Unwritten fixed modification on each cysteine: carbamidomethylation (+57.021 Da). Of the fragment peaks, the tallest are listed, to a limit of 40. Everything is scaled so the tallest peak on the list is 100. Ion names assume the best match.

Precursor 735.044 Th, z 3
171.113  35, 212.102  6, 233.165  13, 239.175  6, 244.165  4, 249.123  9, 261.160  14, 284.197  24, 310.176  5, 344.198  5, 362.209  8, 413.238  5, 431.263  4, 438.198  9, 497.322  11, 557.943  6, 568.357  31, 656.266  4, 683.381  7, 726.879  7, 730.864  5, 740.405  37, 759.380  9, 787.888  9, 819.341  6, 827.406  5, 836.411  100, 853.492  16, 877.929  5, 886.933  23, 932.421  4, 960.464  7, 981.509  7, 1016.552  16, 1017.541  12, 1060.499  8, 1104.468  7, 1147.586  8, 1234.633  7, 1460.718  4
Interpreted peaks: 171.113 b2, 212.102 internal PGG, 233.165 internal LF-CO, 244.165 y2, 249.123 internal FT, 261.160 internal LF, 284.197 b3, 344.198 internal LFT-H2O, 362.209 internal LFT, 431.263 b4, 438.198 internal PGGPE, 497.322 y4, 568.357 y5, 683.381 y6, 730.864 y13++, 740.405 y7, 759.380 y14++, 787.888 y15++, 827.406 y16-H2O++, 836.411 y16++, 853.492 y8, 877.929 y17-H2O++, 886.933 y17++, 960.464 y18++, 1016.552 y9, 1147.586 y10, 1234.633 y11, 1460.718 y13
Suggested sequence: AVLFTPGGPESMYIGDAPRPK
Probability correct: 0.99
PTMs: none
Elemental formula: C100H155N25O29S
Share of listed intensity explained: 85%
Bond coverage: 16 of 20
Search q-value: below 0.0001
Protein: Enoyl reductase (ER) domain-containing protein (NEMVEDRAFT_v1g220205, A7T010)
Protein positions: 3-23
Residues whose order the peaks leave open: A1-V2, P9-E10, P18-R19, P20-K21

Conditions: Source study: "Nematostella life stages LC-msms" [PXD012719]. The sample derives from Nematostella vectensis. The peptides come from proteins digested with trypsin. Instrument = Q Exactive; fragmentation = HCD.